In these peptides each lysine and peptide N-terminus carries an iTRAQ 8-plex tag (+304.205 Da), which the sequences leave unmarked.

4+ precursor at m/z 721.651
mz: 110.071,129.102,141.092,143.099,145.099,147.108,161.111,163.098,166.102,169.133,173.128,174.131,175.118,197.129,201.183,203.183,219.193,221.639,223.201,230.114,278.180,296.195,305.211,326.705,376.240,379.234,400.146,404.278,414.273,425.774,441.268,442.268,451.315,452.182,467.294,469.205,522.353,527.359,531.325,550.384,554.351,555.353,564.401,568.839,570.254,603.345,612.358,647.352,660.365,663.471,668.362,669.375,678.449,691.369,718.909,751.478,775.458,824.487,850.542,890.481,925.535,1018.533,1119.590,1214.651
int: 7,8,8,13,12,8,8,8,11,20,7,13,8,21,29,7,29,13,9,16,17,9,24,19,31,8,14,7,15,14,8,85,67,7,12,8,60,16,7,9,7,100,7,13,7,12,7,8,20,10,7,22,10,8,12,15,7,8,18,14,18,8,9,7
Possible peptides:
  HIPVVTQGSNVQSLTQDD(-18.01)GVAK - likely
  HIPVVTQGSNVQSLTQD(-18.01)DGVAK - long shot
The peaks do not settle the modification site.
Precursor neutral mass: 2882.575 Da
Annotated peaks, taking the likeliest candidate: H immonium 110.071; int. PV-28 169.133; int. PV 197.129; b1(2+) 221.639; int. TQ 230.114; b2(2+) 278.180; int. PVV 296.195; cleaved tag 305.211; b3(2+) 326.705; b4(2+) 376.240; a1 414.273; b5(2+) 425.774; b1 442.268; y1 451.315; b6-18(2+) 467.294; y2 522.353; a2 527.359; b7-18(2+) 531.325; b2 555.353; b8(2+) 568.839; b9-18(2+) 603.345; b9(2+) 612.358; y10(2+) 660.365; b10(2+) 669.375; y4 678.449; b11(2+) 718.909; b4 751.478; y5 775.458; b5 850.542; y6 890.481; y7 1018.533; y8 1119.590; y9-18 1214.651

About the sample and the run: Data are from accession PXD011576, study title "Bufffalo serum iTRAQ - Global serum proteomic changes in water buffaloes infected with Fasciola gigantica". Material from Bos taurus was analysed. The sample: material: serum; extract: abundant protein depletion (ProteoMiner), tryptic peptides. Enzyme: trypsin. MS/MS on LTQ Orbitrap, fragmentation by HCD.